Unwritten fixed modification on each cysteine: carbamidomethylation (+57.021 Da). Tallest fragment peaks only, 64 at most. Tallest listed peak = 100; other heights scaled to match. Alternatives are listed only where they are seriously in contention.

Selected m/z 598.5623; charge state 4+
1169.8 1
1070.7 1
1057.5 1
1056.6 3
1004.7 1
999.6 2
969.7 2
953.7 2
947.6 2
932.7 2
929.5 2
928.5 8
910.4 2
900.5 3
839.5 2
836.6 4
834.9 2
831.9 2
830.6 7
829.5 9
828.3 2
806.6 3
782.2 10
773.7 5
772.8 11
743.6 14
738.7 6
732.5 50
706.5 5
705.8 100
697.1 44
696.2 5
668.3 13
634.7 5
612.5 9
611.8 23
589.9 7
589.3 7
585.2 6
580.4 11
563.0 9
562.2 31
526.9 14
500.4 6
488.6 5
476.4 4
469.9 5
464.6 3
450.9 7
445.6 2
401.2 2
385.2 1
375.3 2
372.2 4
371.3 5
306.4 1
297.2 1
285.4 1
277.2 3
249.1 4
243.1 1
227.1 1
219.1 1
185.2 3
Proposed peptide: YLGGHSDVVAGLVATSDDK[Label:13C(6)15N(2)]LAER[Label:13C(6)15N(4)] (very high)
Modified residues: a heavy SILAC label on K19 and a heavy SILAC label on R23
Formula: C90[13C]12H165N23[15N]6O36
Calculated monoisotopic mass: 2390.2197 Da
Precursor mass error: +0.2 ppm
Matched intensity: 69%
Cleavages seen: 13 of 22
Protein: Cystathionine gamma-synthase (metB, A0A0H3K724)
Residues: 197-219
Organism: Staphylococcus aureus
Stretches of unproven order: G3-H5, S6-V8, S16-K19, L20-E22
Fragment annotation: 185.2 y1, 277.2 b2, 476.4 y8++, 526.9 y9++, 562.2 y10++, 611.8 y11++, 668.3 y12++, 697.1 y13++, 705.8 y21+++, 732.5 y14++, 743.6 y22+++, 772.8 y15-H2O++, 782.2 y15++, 829.5 b8, 900.5 a9, 928.5 b9, 929.5 b9 M+1, 932.7 y18++, 947.6 b19++, 999.6 b10, 1056.6 b11, 1057.5 b11 M+1

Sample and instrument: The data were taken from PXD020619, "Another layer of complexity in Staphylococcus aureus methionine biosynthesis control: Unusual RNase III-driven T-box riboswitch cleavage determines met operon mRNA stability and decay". The specimen is from Staphylococcus aureus subsp. aureus str. Newman. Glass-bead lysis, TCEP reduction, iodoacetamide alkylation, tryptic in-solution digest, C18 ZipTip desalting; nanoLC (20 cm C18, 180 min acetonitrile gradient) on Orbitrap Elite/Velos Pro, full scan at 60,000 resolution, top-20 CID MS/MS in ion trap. Proteins were subjected to digestion with trypsin. MS2 resolution: low (0.5 m/z tolerance).